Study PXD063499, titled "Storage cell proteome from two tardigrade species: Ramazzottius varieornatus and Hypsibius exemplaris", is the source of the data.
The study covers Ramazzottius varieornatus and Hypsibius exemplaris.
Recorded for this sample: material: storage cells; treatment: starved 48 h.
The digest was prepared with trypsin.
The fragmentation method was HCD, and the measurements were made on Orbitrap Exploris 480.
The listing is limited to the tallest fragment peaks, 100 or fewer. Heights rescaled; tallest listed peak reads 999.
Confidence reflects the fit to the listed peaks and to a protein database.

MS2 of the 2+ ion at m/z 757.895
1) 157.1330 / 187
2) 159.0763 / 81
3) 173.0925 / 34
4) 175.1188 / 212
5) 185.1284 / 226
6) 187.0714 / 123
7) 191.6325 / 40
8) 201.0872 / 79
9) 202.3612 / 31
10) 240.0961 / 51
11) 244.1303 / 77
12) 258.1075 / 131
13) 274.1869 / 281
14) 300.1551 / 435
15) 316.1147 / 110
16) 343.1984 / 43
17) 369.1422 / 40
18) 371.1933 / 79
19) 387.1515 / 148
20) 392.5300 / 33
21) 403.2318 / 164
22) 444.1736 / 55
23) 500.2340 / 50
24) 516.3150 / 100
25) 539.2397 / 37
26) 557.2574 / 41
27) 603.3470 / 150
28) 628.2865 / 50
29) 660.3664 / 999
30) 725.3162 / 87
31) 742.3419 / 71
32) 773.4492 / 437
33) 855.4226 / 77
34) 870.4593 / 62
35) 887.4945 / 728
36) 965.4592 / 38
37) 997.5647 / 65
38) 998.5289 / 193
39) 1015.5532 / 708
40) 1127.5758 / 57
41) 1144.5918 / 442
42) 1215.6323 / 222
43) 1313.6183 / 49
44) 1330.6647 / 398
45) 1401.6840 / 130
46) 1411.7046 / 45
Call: IADAEQNLGSIEVR
Posterior probability: 99%
Monoisotopic mass: 1513.7736 Da
Explained intensity: 94%
Bond coverage: 13 of 13
Protein match: 26S proteasome non-ATPase regulatory subunit 6 (RvY_07631-1, A0A1D1VB90)
Position in protein: 88-101
Organism: Ramazzottius varieornatus
Observed mass: 1513.775 Da
Labelled peaks: 157.13 -> a2 | 159.08 -> internal AD-CO | 173.09 -> internal AE-CO | 175.12 -> y1 | 185.13 -> b2 | 187.07 -> internal AD | 201.09 -> internal AE | 240.10 -> internal EQ-H2O | 258.11 -> internal EQ | 274.19 -> y2 | 300.16 -> b3 | 316.11 -> internal DAE | 343.20 -> a4 | 371.19 -> b4 | 387.15 -> internal ADAE | 403.23 -> y3 | 444.17 -> internal DAEQ | 500.23 -> b5 | 516.32 -> y4 | 603.35 -> y5 | 628.29 -> b6 | 660.37 -> y6 | 725.32 -> b7-NH3 | 742.34 -> b7 | 773.45 -> y7 | 855.42 -> b8 | 870.46 -> y8-NH3 | 887.49 -> y8 | 998.53 -> y9-NH3 | 1015.55 -> y9 | 1127.58 -> y10-NH3 | 1144.59 -> y10 | 1215.63 -> y11 | 1313.62 -> y12-NH3 | 1330.66 -> y12 | 1401.68 -> y13